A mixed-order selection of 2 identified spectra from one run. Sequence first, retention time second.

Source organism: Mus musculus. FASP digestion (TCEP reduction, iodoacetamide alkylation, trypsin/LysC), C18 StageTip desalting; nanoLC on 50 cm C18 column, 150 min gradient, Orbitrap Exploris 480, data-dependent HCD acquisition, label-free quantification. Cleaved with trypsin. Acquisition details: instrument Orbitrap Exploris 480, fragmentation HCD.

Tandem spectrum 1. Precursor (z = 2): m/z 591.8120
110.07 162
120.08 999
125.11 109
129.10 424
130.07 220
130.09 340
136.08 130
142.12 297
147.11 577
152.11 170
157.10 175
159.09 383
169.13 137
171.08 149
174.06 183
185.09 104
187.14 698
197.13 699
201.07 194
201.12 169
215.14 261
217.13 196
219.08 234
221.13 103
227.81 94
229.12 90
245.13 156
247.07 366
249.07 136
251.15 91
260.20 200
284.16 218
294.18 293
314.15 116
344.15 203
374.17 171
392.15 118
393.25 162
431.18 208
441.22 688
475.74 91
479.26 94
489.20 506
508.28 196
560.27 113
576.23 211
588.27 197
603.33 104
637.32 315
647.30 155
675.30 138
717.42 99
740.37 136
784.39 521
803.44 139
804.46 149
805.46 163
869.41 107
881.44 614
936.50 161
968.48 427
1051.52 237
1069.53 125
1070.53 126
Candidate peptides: {"LTSPFEDVFK": 0.90}
Ions assigned: Imm-F (120.08), y1-H2O+ (129.10), y1-NH3+ (130.09), y1+ (147.11), internal SP-CO (157.10), internal SP (185.09), a2+ (187.14), b2-H2O+ (197.13), b2+ (215.14), internal PF-CO (217.13), internal PF (245.13), b3-H2O+ (284.16), y2+ (294.18), internal EDV (344.15), internal PFE (374.17), internal FED (392.15), y3+ (393.25), y7++ (441.22), y8-H2O++ (475.74), internal PFED (489.20), y4+ (508.28), internal PFEDV (588.27), y5+ (637.32), y6+ (784.39), y7+ (881.44), y8+ (968.48), y9+ (1069.53), y9+ isotope (1070.53)
Eluted at 113.2 min

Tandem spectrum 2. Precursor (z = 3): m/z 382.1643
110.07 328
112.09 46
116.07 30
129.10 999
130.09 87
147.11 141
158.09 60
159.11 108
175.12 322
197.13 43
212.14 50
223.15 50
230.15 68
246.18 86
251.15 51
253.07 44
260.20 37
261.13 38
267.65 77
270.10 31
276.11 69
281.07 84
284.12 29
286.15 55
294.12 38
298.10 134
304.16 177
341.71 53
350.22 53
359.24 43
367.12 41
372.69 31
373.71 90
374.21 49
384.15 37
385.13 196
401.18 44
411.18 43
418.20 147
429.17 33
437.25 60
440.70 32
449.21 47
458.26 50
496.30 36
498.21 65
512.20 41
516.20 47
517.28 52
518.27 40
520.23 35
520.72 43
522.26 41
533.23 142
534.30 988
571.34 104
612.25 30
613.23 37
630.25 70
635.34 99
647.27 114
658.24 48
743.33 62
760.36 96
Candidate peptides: {"SC[Carbamidomethyl]HLNDNER": 0.99}
Ions assigned: Imm-H (110.07), Imm-R-NH3 (112.09), y1-NH3+ (158.09), y1+ (175.12), y2-H2O+ (286.15), y2+ (304.16), b3-H2O+ (367.12), b3+ (385.13), y3-NH3+ (401.18), internal C[Carbamidomethyl]HL (411.18), y3+ (418.20), y7-NH3++ (440.70), y7++ (449.21), b4+ (498.21), y4-NH3+ (516.20), y8-NH3++ (520.72), y4+ (533.23), b5+ (612.25), y5-NH3+ (630.25), y5+ (647.27), y6-NH3+ (743.33), y6+ (760.36)
Eluted at 31.4 min